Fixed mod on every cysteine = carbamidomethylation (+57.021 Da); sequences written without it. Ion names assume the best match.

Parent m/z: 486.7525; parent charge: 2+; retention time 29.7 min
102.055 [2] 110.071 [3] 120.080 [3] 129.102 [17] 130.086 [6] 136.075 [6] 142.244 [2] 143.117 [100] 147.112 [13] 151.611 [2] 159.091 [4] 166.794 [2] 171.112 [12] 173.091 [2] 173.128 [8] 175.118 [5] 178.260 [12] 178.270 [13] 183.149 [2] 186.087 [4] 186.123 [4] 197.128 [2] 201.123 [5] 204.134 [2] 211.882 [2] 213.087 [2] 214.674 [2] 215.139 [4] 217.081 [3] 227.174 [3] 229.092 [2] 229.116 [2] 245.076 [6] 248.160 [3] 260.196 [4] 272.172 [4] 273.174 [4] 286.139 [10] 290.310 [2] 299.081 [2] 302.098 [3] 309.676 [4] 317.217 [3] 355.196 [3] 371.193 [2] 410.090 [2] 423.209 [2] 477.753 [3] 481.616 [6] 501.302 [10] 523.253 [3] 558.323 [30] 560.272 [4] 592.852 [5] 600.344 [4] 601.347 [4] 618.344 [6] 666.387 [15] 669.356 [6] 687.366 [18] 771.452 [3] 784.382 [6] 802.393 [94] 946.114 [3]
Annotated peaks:
* 147.11 = y1 +K
* 260.20 = y2 +L
* 317.22 = y3 +G
* 501.30 = y5 +PS
* 558.32 = y6 +G
* 687.37 = y7 +E
* 802.39 = y8 +D
* 171.11 = b2 +GI
* 286.14 = b3 +D
* 129.10 = y1-H2O
* 130.09 = y1-NH3
* 669.36 = y7-H2O
* 784.38 = y8-H2O
* 143.12 = a2
* 201.12 = ID-CO internal
* 217.08 = DE-CO internal
* 229.12 = ID internal
* 245.08 = DE internal
* 302.10 = DEG internal
* 355.20 = PSGL internal
* 102.06 = imm(E)
Top candidate: GIDEGPSGLK (high, 99%)
Molecular formula: C41H69N11O16; Precursor mass error: -2.0 ppm; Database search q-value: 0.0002; Protein match: Glycerol-3-phosphate dehydrogenase [NAD(+)] (GPD1, A0A096N5Z3)

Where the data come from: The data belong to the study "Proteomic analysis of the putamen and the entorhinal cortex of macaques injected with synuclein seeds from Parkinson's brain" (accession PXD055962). The sample was digested using trypsin. Acquisition details: instrument Orbitrap Fusion Lumos, fragmentation HCD.